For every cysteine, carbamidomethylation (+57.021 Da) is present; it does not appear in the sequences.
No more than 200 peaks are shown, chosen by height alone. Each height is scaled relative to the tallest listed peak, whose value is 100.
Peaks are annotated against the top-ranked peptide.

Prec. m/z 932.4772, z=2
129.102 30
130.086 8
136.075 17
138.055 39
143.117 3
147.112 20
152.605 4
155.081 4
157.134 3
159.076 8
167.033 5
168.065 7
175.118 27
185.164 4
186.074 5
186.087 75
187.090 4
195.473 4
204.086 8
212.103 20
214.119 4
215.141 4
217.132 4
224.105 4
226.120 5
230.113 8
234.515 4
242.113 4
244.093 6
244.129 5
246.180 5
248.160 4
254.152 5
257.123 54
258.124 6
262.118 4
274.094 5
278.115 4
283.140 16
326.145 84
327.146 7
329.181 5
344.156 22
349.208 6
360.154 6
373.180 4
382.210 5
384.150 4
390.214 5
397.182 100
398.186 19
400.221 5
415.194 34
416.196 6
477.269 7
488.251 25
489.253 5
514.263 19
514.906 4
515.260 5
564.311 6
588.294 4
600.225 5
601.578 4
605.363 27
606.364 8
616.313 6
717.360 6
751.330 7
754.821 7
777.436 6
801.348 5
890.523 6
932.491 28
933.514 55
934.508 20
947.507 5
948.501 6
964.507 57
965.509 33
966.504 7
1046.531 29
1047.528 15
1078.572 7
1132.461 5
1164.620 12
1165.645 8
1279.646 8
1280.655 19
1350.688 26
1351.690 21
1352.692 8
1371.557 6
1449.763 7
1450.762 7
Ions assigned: 147.112 = y1 +K | 248.160 = y2 +T | 349.208 = y3 +T | 477.269 = y4 +Q | 605.363 = y5 +K | 964.507 = y8 +PFD | 1164.620 = y10 +SL | 1279.646 = y11 +D | 1350.688 = y12 +A | 1449.763 = y13 +V | 186.087 = b2 +(+43.01)-AA | 257.123 = b3 +A | 344.156 = b4 +S | 415.194 = b5 +A | 514.263 = b6 +V | 129.102 = y1-H2O | 130.086 = y1-NH3 | 326.145 = b4-H2O | 397.182 = b5-H2O | 159.076 = internal-AS | 212.103 = internal-QT-H2O | 230.113 = internal-QT | 244.129 = internal-DK | 329.181 = internal-ASAV | 360.154 = internal-PFD | 488.251 = internal-PFDK | 717.360 = internal-PFDKQT | 187.090 = b2+i | 327.146 = b4-H2O+i | 398.186 = b5-H2O+i | 416.196 = b5+i | 489.253 = internal-PFDK+i | 606.364 = y5+i | 965.509 = y8+i | 1351.690 = y12+i | 1352.692 = y12+2i | 1450.762 = y13+i
Match: (+43.01)-AAASAVADSLPFDKQTTK [0.99]
PTMs: carbamylation on the N-terminus | Formula: C80H130N22O29 | Theoretical neutral mass: 1862.9374 Da | Error: +1.3 ppm | Matched intensity: 61% | Bond coverage: 13 of 17 | Neutral mass: 1862.940 Da | Order taken from the database: A1-A2, S9-L10, P11-D13

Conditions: Taxon: Homo sapiens. The sample: material: lung tissue; clinical group: lung squamous cell carcinoma tumor; method: label-free LC-MS/MS, Q Exactive, basic reversed-phase fractionation; fraction: bRPLC fraction 06. Fragmentation type: HCD.